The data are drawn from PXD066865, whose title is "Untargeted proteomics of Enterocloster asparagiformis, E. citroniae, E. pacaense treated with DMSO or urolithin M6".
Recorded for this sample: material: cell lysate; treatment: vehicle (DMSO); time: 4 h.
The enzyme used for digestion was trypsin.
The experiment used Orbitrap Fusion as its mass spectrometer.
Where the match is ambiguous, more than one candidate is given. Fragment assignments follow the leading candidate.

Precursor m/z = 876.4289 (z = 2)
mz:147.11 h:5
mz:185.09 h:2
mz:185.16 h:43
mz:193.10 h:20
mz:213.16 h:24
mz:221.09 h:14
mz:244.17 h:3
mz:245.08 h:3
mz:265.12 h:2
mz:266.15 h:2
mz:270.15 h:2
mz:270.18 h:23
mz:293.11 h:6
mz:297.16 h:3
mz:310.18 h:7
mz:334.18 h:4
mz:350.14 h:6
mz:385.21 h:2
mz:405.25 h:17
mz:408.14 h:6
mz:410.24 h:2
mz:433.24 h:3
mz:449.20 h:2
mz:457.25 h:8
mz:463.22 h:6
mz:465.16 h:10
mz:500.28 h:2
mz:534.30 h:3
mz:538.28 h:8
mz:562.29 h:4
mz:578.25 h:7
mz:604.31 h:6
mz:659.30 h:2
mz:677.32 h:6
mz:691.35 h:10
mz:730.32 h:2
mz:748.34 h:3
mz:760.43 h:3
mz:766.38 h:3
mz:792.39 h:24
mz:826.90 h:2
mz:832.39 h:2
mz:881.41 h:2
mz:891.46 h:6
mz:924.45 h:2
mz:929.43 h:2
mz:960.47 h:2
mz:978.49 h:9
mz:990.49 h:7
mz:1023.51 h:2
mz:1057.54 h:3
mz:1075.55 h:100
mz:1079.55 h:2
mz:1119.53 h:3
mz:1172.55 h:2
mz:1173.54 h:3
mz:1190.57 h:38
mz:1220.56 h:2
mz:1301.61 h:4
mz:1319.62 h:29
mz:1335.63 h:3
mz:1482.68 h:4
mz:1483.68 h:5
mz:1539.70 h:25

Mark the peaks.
{"147.11": "y1 +K", "310.18": "y2 +Y", "457.25": "y3 +F", "604.31": "y4 +F", "691.35": "y5 +S", "792.39": "y6 +T", "891.46": "y7 +V", "978.49": "y8 +S", "1075.55": "y9 +P", "538.28": "y9^2", "1190.57": "y10 +D", "1319.62": "y11 +E", "1482.68": "y12 +Y", "1539.70": "y13 +G", "826.90": "y14^2 +L", "213.16": "b2 +VL", "270.18": "b3 +G", "433.24": "b4 +Y", "562.29": "b5 +E", "677.32": "b6 +D", "960.47": "b9 +PSV", "1057.54": "y9-H2O", "1172.55": "y10-H2O", "1173.54": "y10-NH3", "1301.61": "y11-H2O", "659.30": "b6-H2O", "185.16": "a2", "405.25": "a4", "534.30": "a5", "185.09": "internal PS", "193.10": "internal GY-CO", "221.09": "internal GY", "245.08": "internal ED", "265.12": "internal YE-CO", "293.11": "internal YE", "334.18": "internal LGY", "350.14": "internal GYE", "385.21": "internal PSVT", "408.14": "internal YED", "463.22": "internal LGYE", "465.16": "internal GYED", "1483.68": "y12 13C"}

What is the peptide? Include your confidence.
{"VLGYEDPSVTSFFYK": "99%"}
Likely interfering peptide: ADDNDEANFGPFDTEDDFLANAPK (3+), giving y2 244.17, y5 500.28, y7 760.43, y9 990.49, y10 1119.53